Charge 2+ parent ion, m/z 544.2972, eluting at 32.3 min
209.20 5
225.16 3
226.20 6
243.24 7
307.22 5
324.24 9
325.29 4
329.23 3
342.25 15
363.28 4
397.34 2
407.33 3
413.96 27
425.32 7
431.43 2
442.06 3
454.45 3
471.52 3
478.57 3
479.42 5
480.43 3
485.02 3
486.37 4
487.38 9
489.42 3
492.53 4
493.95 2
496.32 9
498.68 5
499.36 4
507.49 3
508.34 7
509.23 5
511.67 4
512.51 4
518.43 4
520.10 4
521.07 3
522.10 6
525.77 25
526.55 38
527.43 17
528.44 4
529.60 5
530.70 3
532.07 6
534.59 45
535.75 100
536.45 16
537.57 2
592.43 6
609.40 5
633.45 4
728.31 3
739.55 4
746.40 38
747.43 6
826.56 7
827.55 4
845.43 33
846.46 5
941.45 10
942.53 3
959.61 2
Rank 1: NKVHIFSDK
Assignment confidence: secure
Lower-ranked matches: -
PTMs: none
Monoisotopic mass: 1086.5822 Da
Explained intensity: 52%
Bonds covered: 8 of 8
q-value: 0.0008
Observed mass: 1086.580 Da
Order taken from the database: none
Labelled peaks:
209.20 5 ?
225.16 3 b_2-18
226.20 6 b_2-17
243.24 7 b_2
307.22 5 ?
324.24 9 b_3-18
325.29 4 ?
329.23 3 ?
342.25 15 b_3
363.28 4 ?
397.34 2 ?
407.33 3 ?
413.96 27 b_7(2+)
425.32 7 ?
431.43 2 ?
442.06 3 ?
454.45 3 ?
471.52 3 ?
478.57 3 ?
479.42 5 b_4
480.43 3 ?
485.02 3 ?
486.37 4 ?
487.38 9 y_8(2+)
489.42 3 ?
492.53 4 ?
493.95 2 ?
496.32 9 y_4
498.68 5 ?
499.36 4 ?
507.49 3 ?
508.34 7 ?
509.23 5 ?
511.67 4 ?
512.51 4 ?
518.43 4 ?
520.10 4 ?
521.07 3 ?
522.10 6 ?
525.77 25 ?
526.55 38 ?
527.43 17 ?
528.44 4 ?
529.60 5 ?
530.70 3 ?
532.07 6 ?
534.59 45 ?
535.75 100 p-18(2+)
536.45 16 ?
537.57 2 ?
592.43 6 b_5
609.40 5 y_5
633.45 4 ?
728.31 3 ?
739.55 4 b_6
746.40 38 y_6
747.43 6 y_6 iso1
826.56 7 b_7
827.55 4 ?
845.43 33 y_7
846.46 5 y_7 iso1
941.45 10 b_8
942.53 3 b_8 iso1
959.61 2 ?

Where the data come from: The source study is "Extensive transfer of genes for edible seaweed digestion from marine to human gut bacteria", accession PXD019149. Sample origin: Bacteroides thetaiotaomicron. Conditions of this sample: strain: 3731. Proteins were digested with trypsin. Precursors were fragmented using CID; instrument: LTQ Orbitrap Classic. Fragment tolerance: 0.5 m/z.